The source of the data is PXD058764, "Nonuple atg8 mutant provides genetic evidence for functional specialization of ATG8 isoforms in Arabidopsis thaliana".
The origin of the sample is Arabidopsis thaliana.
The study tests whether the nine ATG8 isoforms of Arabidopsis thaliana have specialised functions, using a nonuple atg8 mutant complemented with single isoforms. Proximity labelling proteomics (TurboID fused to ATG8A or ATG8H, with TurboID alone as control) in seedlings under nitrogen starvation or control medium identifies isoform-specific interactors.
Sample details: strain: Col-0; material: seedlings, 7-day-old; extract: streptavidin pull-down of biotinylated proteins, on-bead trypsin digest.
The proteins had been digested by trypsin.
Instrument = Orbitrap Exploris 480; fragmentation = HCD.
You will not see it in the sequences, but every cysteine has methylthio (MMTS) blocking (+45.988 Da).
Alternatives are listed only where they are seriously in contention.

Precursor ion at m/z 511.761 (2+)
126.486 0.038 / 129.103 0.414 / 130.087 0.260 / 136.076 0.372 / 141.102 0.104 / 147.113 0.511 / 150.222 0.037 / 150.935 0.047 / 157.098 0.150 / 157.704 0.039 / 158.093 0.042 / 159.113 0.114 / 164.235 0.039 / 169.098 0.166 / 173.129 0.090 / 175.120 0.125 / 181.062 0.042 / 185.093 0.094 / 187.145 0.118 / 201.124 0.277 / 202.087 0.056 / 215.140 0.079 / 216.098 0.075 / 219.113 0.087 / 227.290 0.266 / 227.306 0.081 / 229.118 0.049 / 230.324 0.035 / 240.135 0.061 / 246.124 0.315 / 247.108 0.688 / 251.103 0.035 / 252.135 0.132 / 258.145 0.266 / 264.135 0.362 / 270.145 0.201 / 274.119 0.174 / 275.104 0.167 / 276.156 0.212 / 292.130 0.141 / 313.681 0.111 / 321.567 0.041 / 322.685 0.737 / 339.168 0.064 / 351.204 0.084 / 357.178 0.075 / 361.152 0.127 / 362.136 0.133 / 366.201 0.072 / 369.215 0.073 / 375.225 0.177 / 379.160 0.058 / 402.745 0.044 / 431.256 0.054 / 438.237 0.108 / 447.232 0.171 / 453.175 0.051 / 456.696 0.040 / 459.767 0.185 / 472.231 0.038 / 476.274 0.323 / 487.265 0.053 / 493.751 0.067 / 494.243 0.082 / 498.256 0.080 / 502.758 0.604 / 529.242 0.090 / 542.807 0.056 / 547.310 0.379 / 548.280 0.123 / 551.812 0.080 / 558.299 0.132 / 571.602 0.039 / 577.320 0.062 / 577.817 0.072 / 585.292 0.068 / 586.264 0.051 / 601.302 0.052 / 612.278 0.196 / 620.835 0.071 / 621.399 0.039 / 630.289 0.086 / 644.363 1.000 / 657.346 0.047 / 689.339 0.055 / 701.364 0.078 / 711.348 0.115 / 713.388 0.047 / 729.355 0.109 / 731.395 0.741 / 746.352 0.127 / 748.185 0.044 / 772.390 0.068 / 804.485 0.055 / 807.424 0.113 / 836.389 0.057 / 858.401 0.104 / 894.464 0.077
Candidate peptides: {"QYSPATVEK": "99%"}
Elemental formula: C45H71N11O16 | Share of listed intensity explained: 64% | Cleavages seen: 8 of 8 | Precursor neutral mass: 1021.507 Da | Order not shown by the fragments: none
Labelled peaks:
129.103	y1-H2O+
130.087	y1-NH3+
136.076	imm(Y)
141.102	internal-PA-CO
147.113	y1+
157.098	internal-SP-CO
169.098	internal-PA
173.129	internal-TV-CO
185.093	internal-SP
201.124	internal-TV
229.118	internal-VE
251.103	internal-YS
252.135	internal-PAT-H2O
258.145	y2-H2O+
264.135	a2+
270.145	internal-PAT
274.119	b2-H2O+
275.104	b2-NH3+
276.156	y2+
292.130	b2+
313.681	y6-H2O++
322.685	y6++
357.178	internal-SPAT
361.152	b3-H2O+
362.136	b3-NH3+
366.201	y7++
369.215	internal-PATV
375.225	y3+
379.160	b3+
476.274	y4+
498.256	internal-PATVE
502.758	parent-H2O++
529.242	b5-H2O+
547.310	y5+
630.289	b6-H2O+
644.363	y6+
713.388	y7-H2O+
729.355	b7-H2O+
731.395	y7+
858.401	b8-H2O+
894.464	y8+